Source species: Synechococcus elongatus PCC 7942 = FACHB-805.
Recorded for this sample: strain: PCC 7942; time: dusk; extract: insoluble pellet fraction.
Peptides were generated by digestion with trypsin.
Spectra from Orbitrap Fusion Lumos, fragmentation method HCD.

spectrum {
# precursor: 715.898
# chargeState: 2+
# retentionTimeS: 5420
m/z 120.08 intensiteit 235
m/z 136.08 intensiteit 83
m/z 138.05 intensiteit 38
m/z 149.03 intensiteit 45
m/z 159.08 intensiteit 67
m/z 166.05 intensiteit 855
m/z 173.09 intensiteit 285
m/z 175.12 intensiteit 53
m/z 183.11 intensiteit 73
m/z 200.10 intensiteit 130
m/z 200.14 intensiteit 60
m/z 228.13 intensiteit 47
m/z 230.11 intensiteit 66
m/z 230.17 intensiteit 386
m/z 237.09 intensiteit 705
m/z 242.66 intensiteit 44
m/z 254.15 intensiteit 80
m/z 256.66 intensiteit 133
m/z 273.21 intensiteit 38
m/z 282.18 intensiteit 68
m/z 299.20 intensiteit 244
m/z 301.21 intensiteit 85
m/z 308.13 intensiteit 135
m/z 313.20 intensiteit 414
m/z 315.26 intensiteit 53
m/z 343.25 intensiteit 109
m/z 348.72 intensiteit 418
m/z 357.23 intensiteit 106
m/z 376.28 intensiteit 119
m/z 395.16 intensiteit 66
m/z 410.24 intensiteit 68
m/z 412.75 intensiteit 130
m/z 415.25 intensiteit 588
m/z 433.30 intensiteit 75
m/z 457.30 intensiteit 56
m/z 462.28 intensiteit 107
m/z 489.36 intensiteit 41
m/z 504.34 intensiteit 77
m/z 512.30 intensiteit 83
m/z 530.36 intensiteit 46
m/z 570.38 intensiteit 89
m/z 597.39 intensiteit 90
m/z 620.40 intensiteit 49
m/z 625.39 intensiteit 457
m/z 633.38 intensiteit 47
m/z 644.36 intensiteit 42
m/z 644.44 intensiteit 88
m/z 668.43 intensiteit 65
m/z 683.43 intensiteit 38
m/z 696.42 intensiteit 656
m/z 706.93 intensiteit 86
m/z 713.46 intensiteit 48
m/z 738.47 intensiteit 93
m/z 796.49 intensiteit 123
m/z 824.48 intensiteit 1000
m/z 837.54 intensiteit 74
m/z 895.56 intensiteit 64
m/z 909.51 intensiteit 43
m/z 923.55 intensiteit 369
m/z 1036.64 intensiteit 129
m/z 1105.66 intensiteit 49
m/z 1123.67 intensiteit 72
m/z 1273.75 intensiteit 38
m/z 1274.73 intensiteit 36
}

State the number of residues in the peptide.
12 residues in total.

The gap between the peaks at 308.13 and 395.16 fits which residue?
The residue mass of serine (S) is 87.03, which matches the gap of 87.03.

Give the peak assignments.
- 166.05: y1
- 237.09: y2
- 308.13: y3
- 395.16: y4
- 301.21: b1
- 415.25: b2
- 512.30: b3
- 625.39: b4
- 696.42: b5
- 824.48: b6
- 923.55: b7
- 1036.64: b8
- 1123.67: b9
- 173.09: y2-CH4SO
- 1105.66: b9-H2O
- 273.21: a1
- 597.39: a4
- 668.43: a5
- 796.49: a6
- 895.56: a7
- 159.08: SA internal
- 200.10: AQ internal
- 200.14: QV-CO internal
- 228.13: QV internal
- 230.11: SAA internal
- 282.18: PLA internal
- 410.24: PLAQ internal
- 230.17: intact tag

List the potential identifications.
(tmt)-ANPLAQVLSAAM(ox) (0.99)

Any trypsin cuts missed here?
No missed cleavages.

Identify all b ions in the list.
b1, b2, b3, b4, b5, b6, b7, b8 and b9.

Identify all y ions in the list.
y1, y2, y3 and y4.

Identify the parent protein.
3-isopropylmalate dehydrogenase (leuB, Q31N34), residues 295 to 306.